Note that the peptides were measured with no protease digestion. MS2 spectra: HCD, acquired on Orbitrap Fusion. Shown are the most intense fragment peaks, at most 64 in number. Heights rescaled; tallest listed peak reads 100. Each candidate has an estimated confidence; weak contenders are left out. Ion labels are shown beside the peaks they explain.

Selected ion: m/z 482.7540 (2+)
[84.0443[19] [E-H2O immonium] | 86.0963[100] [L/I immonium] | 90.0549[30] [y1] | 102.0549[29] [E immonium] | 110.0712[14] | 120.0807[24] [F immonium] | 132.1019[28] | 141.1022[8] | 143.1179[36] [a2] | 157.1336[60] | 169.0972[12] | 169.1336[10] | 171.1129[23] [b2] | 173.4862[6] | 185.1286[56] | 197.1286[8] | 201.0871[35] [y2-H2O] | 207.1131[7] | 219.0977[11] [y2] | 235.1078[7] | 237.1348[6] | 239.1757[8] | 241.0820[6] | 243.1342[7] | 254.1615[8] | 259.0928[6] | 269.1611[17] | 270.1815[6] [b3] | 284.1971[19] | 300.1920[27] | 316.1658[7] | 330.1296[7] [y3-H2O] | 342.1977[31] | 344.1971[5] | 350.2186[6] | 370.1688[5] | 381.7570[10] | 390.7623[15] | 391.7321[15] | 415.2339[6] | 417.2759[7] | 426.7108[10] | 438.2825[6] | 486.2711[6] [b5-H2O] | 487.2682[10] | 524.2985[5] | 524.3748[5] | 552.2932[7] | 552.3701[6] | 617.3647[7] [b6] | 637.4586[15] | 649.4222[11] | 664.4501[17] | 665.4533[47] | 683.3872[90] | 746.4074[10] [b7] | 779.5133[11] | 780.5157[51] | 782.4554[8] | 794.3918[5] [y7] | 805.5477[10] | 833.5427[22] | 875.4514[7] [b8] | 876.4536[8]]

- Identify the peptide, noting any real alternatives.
  AVVSFLEEA [99%]
Looks chimeric with: ALPRLLPAL, charge 2, m/z 482.32; its peaks: 132.1019 y1; 185.1286 b2; 300.1920 y3; 438.2825 b4; 664.4501 b6; 779.5133 y7